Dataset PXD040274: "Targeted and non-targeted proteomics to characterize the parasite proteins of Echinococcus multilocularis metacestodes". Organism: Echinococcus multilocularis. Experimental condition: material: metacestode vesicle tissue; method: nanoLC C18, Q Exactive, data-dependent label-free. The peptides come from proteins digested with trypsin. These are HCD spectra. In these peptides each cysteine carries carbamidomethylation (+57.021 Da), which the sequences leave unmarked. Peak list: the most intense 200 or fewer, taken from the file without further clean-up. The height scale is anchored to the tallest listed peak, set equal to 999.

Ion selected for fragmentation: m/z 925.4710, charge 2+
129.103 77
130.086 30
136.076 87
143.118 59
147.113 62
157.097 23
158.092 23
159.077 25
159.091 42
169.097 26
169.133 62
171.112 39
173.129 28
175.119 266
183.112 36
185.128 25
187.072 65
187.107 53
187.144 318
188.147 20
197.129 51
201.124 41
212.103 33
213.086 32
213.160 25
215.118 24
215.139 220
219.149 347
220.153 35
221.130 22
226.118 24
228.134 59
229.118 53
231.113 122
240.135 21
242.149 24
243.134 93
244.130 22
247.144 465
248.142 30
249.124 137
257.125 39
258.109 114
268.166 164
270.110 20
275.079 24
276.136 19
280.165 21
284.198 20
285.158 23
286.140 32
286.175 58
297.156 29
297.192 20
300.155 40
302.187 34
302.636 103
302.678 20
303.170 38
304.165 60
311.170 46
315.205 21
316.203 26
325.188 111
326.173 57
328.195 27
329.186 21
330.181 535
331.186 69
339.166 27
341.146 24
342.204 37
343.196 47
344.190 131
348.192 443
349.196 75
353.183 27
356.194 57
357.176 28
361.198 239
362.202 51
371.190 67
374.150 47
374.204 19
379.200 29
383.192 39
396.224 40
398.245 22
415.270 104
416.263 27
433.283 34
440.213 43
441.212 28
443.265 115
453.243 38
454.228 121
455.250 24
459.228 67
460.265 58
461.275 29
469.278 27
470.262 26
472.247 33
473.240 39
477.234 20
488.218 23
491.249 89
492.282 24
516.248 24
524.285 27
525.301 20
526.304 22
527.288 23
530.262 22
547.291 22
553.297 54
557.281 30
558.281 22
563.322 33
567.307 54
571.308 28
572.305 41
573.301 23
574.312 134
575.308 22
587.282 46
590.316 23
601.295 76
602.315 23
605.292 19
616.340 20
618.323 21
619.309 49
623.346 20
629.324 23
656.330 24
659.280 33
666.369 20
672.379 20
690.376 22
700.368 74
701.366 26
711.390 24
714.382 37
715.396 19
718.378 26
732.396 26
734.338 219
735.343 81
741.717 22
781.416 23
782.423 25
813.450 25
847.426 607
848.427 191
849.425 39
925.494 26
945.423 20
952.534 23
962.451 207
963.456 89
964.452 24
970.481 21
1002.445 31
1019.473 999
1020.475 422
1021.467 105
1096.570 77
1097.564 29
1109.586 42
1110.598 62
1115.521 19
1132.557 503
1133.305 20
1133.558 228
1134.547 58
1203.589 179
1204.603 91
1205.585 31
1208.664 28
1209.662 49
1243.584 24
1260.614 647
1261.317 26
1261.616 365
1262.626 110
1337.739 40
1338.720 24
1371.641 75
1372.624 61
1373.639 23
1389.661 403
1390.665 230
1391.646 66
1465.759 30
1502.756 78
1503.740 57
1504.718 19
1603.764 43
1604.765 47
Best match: VFTIEGALGDICNVWR, probability 99%
Chemical formula: C83H128N22O24S; Matched intensity: 69%; Cleavages seen: 14 of 15; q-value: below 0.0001; Taxon: Echinococcus multilocularis; Neutral mass: 1848.927 Da; Order not shown by the fragments: V1-F2
Fragment annotation:
int LG-CO	143.118
y1-NH3	158.092
int EG-CO	159.077
imm. W	159.091
int LG	171.112
y1	175.119
int AL	185.128
int EG	187.072
int TI-CO	187.144
int TI-CO M+1	188.147
int TI-H2O	197.129
int DI-CO	201.124
int TI	215.139
a2	219.149
a2 M+1	220.153
int FT-CO	221.130
int DI	229.118
int FT-H2O	231.113
int GAL	242.149
int IE	243.134
b2	247.144
int FT	249.124
int EGA	258.109
int CN	275.079
int LGD	286.140
int IEG	300.155
b3-H2O	330.181
b3-H2O M+1	331.186
b3	348.192
b3 M+1	349.196
int ALGD	357.176
y2	361.198
y2 M+1	362.202
int IEGA	371.190
int CNV	374.150
a4	433.283
b4-H2O	443.265
y3	460.265
b4	461.275
int FTIE	491.249
y4-NH3	557.281
y4-NH3 M+1	558.281
b5-H2O	572.305
y4	574.312
b5	590.316
b6-H2O	629.324
b7-H2O	700.368
b7-H2O M+1	701.366
b7	718.378
y5	734.338
y5 M+1	735.343
b8-H2O	813.450
y6	847.426
y6 M+1	848.427
y6 M+2	849.425
y7-NH3	945.423
y7	962.451
y7 M+1	963.456
y7 M+2	964.452
y8-NH3	1002.445
y8	1019.473
y8 M+1	1020.475
y9-NH3	1115.521
y9	1132.557
y9 M+1	1133.558
y10	1203.589
y11-NH3	1243.584
y11	1260.614
y11 M+1	1261.616
y11 M+2	1262.626
y12-H2O	1371.641
y12-NH3	1372.624
y12-NH3 M+1	1373.639
y12	1389.661
y12 M+1	1390.665
y13	1502.756